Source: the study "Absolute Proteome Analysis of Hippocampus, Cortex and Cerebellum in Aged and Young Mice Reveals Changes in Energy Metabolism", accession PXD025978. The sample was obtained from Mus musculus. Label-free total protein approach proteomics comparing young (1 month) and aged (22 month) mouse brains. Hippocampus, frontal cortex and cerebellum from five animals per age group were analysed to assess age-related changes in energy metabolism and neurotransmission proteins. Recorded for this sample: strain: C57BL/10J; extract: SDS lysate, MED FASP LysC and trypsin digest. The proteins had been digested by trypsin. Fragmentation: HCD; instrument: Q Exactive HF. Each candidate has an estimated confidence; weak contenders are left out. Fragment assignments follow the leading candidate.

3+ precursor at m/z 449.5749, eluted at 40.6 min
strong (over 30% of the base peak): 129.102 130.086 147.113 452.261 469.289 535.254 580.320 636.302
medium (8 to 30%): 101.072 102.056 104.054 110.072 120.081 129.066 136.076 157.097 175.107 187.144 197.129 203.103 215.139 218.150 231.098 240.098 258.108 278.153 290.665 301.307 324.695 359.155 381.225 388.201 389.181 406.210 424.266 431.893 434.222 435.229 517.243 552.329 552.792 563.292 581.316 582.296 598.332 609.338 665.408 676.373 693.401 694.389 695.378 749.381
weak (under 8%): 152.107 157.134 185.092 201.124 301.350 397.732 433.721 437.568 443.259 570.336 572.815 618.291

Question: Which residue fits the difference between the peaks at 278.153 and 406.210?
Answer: Taking the difference yields 128.057, in agreement with glutamine (Q), residue mass 128.059.

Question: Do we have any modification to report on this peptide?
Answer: No, nothing to report.

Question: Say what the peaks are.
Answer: 147.113 is y1+ +K, 278.153 is y2+ +M, 406.210 is y3+ +Q, 535.254 is y4+ +E, 636.302 is y5+ +T, 749.381 is y6+ +L, 552.792 is y9++ +RAQ, 609.338 is y10++ +I, 598.332 is b5+, 129.102 is y1-H2O+, 130.086 is y1-NH3+, 388.201 is y3-H2O+, 389.181 is y3-NH3+, 517.243 is y4-H2O+, 618.291 is y5-H2O+, 381.225 is b3-H2O+, 452.261 is b4-H2O+, 580.320 is b5-H2O+, 290.665 is b5-H2O++, 693.401 is b6-H2O+, 694.389 is b6-NH3+, 397.732 is b7-H2O++, 102.056 is a1+, 215.139 is a2+, 570.336 is a5+, 203.103 is internal-TE-CO, 231.098 is internal-TE, 240.098 is internal-EQ-H2O, 258.108 is internal-EQ, 359.155 is internal-TEQ, 469.289 is internal-IRAQ, 101.072 is immonium Q, 104.054 is immonium M

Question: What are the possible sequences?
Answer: EIRAQLTEQMK (99%)

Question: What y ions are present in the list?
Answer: y1, y2, y3, y4, y5, y6, y9 and y10.

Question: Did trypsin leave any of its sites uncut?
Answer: 1: after R3.

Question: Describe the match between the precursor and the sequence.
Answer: Theoretical m/z = 449.5747, thus error = +0.4 ppm.

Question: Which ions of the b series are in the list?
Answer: b5.